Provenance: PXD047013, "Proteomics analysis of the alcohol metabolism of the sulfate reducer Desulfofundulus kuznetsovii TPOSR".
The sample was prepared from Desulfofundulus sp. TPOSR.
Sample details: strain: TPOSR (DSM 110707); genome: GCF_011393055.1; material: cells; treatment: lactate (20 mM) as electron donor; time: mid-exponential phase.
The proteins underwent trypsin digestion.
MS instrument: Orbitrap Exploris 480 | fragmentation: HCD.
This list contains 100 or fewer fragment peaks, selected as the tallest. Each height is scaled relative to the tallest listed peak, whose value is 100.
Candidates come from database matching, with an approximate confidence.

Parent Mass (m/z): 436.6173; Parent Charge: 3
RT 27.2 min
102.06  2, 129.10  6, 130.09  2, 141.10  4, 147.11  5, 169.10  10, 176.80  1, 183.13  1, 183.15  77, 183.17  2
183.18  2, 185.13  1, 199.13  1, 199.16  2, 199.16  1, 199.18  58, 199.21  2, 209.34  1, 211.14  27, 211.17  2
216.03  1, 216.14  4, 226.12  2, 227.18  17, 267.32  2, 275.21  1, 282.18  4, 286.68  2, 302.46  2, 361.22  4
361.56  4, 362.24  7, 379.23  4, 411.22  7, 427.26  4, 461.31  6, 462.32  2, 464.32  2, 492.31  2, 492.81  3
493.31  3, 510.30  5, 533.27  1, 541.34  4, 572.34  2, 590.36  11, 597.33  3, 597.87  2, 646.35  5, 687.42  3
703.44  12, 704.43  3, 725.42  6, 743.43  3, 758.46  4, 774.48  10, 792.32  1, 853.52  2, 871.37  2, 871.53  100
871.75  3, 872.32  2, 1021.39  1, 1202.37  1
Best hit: ILPIPAIEVSKK
Confidence in the match: near certain, 99%
Formula: C62H110N14O16
Mass error: +5.8 ppm
Explained intensity: 85%
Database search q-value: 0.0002
Protein match: Ketoisovalerate oxidoreductase (GFC01_08270, A0A6N7IQB5)
Location: 113-124
Observed mass: 1306.830 Da
Stretches of unproven order: none
Peak annotations: 871.53: y8, 183.15: int. LP-CO, 199.18: a2, 211.14: int. LP, 227.18: b2, 703.44: y6, 590.36: y5, 774.48: y7, 169.10: int. PA, 362.24: y3, 411.22: int. PAIE, 461.31: y4, 129.10: y1-H2O, 510.30: int. PAIEV, 147.11: y1, 282.18: int. IPA, 427.26: y8-H2O(2+), 216.14: int. SK, 379.23: int. PIPA, 141.10: int. PA-CO, 541.34: y10(2+), 597.33: int. PAIEVS, 493.31: y9(2+)+i, 492.81: y9(2+), 102.06: immonium E, 597.87: y11(2+), 853.52: y8-H2O, 130.09: y1-NH3, 572.34: y5-H2O, 286.68: y5-H2O(2+), 275.21: y2, 185.13: int. AI